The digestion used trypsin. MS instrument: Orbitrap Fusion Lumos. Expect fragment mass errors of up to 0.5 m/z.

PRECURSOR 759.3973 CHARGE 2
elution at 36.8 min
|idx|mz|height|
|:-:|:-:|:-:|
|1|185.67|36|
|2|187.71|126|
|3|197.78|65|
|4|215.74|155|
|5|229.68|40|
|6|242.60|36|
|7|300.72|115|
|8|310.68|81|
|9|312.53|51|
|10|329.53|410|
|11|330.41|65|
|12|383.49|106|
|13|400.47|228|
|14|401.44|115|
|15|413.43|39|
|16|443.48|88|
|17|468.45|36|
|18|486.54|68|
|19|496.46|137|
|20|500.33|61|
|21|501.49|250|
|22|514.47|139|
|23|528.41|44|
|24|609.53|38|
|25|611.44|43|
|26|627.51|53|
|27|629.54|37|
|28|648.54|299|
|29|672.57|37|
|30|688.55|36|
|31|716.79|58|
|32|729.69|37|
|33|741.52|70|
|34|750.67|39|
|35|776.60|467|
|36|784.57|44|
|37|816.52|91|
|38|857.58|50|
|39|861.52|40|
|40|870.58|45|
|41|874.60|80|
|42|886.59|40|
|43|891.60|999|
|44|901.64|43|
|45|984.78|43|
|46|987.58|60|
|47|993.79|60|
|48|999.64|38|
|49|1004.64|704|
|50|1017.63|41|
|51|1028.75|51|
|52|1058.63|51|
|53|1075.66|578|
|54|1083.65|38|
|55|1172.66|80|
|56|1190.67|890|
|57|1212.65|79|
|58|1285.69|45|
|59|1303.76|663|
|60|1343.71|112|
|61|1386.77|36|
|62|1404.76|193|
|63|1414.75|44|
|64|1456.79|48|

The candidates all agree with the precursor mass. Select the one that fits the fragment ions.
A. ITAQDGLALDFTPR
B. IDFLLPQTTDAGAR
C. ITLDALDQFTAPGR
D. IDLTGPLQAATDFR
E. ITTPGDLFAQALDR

Option C, ITLDALDQFTAPGR. The number of matched b and y ions is 3 for A, 2 for B, 17 for C, 6 for D and 4 for E.

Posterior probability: 0.90
Peak identities:
- 891.60: y8
- 1190.67: y11
- 1004.64: y9
- 1303.76: y12
- 1075.66: y10
- 776.60: y7
- 329.53: y3
- 648.54: y6
- 501.49: y5
- 400.47: y4
- 1404.76: y13
- 514.47: b5
- 496.46: b5-H2O
- 1343.71: b13
- 383.49: y4-NH3
- 443.48: b4
- 874.60: y8-NH3
- 1172.66: b11-NH3 or y11-H2O
- 486.54: a5
- 987.58: y9-NH3
- 627.51: b6
- 1058.63: y10-NH3
- 870.58: b8
- 1285.69: y12-H2O
- 1017.63: b9
- 750.67: prec-H2O++
- 609.53: b6-H2O
- 999.64: b9-H2O
- 1386.77: y13-H2O